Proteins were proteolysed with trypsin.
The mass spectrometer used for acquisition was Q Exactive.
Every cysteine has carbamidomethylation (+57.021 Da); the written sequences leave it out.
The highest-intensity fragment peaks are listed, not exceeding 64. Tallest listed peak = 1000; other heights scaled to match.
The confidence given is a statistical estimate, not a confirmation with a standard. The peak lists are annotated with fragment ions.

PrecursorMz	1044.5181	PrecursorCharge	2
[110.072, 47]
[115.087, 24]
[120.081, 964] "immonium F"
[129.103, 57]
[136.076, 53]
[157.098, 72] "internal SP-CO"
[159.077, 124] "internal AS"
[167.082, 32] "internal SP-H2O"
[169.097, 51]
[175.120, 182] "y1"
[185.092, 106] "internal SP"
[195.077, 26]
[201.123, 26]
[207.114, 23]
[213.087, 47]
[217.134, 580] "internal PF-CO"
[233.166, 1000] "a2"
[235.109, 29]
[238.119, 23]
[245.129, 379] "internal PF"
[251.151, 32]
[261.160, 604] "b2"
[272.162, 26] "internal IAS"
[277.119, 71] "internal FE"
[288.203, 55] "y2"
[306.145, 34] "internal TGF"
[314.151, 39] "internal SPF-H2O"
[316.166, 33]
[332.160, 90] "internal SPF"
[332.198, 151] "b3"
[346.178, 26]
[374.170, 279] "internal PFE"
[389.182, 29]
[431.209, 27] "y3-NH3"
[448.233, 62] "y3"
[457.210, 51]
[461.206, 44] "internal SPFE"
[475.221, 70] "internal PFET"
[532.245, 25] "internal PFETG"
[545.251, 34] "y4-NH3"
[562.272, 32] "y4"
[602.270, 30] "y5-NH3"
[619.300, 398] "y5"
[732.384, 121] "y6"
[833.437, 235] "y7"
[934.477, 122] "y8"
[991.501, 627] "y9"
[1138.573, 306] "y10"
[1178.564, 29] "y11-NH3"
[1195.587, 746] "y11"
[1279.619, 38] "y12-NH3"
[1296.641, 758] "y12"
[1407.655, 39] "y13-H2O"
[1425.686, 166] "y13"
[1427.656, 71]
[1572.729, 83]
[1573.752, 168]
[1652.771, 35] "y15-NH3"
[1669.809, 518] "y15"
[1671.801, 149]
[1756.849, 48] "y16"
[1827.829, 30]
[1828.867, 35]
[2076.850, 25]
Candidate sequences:
  FIASPFETGFGTTIGNCLR	99%
Chemical formula: C94H142N24O28S; Bond coverage: 16 of 18; Neutral mass: 2087.022 Da; Residues whose order the peaks leave open: F1-I2, P5-F6